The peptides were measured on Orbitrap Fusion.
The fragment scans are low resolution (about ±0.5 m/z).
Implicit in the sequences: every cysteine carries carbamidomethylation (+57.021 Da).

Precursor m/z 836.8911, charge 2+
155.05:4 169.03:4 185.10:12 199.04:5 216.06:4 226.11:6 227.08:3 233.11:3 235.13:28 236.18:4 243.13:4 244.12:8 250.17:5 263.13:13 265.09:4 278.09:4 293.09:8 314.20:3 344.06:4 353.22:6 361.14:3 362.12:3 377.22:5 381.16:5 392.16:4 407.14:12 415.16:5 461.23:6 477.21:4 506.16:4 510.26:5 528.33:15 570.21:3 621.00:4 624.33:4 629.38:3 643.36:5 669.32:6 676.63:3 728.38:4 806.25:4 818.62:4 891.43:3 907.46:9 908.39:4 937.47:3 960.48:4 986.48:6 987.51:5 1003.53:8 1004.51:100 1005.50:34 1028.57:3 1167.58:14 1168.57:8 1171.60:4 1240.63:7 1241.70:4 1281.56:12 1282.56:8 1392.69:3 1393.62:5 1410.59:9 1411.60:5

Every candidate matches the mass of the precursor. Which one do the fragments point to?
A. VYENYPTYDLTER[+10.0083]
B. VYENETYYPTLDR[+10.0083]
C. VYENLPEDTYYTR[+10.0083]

VYENYPTYDLTER[+10.0083], labeled A. Matched b and y ions per candidate: 15 for A, 8 for B and 9 for C.

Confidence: 99%
Explained peaks: 185.10 y1; 314.20 y2; 415.16 y3; 528.33 y4; 643.36 y5; 907.46 y7; 1004.51 y8; 1167.58 y9; 1281.56 y10; 1410.59 y11; 263.13 b2; 392.16 b3; 506.16 b4; 669.32 b5; 510.26 y4-H2O; 986.48 y8-H2O; 1392.69 y11-H2O; 1393.62 y11-NH3; 1240.63 b10-H2O; 235.13 a2; 908.39 y7 isotope; 1005.50 y8 isotope; 1168.57 y9 isotope; 1241.70 b10-H2O isotope; 1282.56 y10 isotope; 1411.60 y11 isotope